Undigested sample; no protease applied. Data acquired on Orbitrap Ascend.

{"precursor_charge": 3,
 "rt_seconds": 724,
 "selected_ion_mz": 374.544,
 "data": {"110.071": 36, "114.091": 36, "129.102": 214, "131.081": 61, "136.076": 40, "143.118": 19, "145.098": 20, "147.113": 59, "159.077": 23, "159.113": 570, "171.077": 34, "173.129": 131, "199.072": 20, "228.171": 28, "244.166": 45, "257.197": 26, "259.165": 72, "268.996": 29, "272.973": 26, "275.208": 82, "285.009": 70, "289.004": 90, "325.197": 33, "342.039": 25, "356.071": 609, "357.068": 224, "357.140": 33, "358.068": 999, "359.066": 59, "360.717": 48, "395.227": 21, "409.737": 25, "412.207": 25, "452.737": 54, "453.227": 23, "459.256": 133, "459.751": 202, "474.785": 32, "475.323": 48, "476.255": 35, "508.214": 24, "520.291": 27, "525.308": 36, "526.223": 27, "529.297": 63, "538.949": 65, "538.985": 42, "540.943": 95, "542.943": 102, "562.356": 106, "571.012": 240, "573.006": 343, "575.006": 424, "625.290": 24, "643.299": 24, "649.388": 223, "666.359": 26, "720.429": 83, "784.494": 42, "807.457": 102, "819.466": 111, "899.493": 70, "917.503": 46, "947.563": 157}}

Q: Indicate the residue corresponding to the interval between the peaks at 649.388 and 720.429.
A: The interval measures 71.041 and matches alanine (A), residue mass 71.037.

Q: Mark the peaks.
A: y_1-18 = 129.102, y_1 = 147.113, a_2 = 159.113, y_2-18 = 257.197, y_2 = 275.208, y_6^2+ = 325.197, y_7^2+ = 360.717, y_8-18^2+ = 395.227, y_9-18^2+ = 459.256, y_9-17^2+ = 459.751, y_4 = 475.323, y_5 = 562.356, y_6 = 649.388, y_7 = 720.429, y_8 = 807.457, y_9-18 = 917.503

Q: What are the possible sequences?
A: SVQSASSTVKK (prob. 0.99)